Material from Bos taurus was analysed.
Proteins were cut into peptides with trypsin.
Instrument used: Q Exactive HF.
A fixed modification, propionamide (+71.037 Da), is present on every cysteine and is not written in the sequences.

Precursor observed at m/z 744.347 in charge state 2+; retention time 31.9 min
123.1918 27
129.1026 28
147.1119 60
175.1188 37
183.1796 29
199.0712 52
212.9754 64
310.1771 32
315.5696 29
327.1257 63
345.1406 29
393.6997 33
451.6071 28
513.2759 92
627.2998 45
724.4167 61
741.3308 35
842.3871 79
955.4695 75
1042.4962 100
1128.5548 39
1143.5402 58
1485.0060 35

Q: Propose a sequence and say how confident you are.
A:
1. DTQTSITDSSAAYK - 0.99

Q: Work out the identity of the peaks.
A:
1042.4962	y10
842.3871	y8
955.4695	y9
327.1257	b3-H2O
147.1119	y1
1143.5402	y11
199.0712	b2-H2O
627.2998	y12-H2O++
741.3308	y7
310.1771	y2
345.1406	b3
129.1026	y1-H2O

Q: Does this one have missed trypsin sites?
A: No site was missed.

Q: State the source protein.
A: Signal recognition particle receptor subunit beta (A0AAA9TYX6), residues 116 to 129 (other genes whose proteins hold it: 1).